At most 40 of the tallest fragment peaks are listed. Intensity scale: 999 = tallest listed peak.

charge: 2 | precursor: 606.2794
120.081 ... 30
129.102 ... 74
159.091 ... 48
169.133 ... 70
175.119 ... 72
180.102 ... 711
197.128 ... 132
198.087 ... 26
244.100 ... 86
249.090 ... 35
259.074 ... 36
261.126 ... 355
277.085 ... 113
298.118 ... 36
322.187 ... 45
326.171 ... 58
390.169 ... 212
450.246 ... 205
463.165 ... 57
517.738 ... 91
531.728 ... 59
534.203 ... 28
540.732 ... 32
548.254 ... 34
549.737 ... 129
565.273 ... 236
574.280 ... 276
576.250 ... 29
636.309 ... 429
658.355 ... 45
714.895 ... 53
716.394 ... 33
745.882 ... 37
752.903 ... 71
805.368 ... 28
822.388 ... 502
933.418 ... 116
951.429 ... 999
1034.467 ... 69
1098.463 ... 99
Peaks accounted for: {"120.081": "immonium F", "159.091": "immonium W", "175.119": "y1", "197.128": "b2-CH4SO", "249.090": "internal M[Oxidation]E-CO", "259.074": "internal M[Oxidation]E-H2O", "261.126": "b2", "277.085": "internal M[Oxidation]E", "322.187": "y2", "326.171": "b3-CH4SO", "390.169": "b3", "450.246": "y3", "463.165": "internal M[Oxidation]EW", "517.738": "y8-CH4SO^2", "534.203": "internal M[Oxidation]EWA", "540.732": "y8-H2O^2", "548.254": "a4", "549.737": "y8^2", "565.273": "y4", "574.280": "p-CH4SO^2", "576.250": "b4", "636.309": "y5", "805.368": "y6-NH3", "822.388": "y6", "933.418": "y7-H2O", "951.429": "y7", "1034.467": "y8-CH4SO", "1098.463": "y8"}
First choice: IM[Oxidation]EWADQFR (confidence 0.99)
PTMs: oxidation on M2; Calculated mass: 1210.5441 Da; Error: +0.1 ppm; Matched intensity: 78%; Bonds covered: 8 of 8; Order not fixed by the main ion series: none

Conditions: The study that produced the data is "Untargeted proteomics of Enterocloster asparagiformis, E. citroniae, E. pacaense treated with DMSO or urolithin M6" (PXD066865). Protein digestion was performed with trypsin. Tandem mass spectra were obtained on Orbitrap Fusion.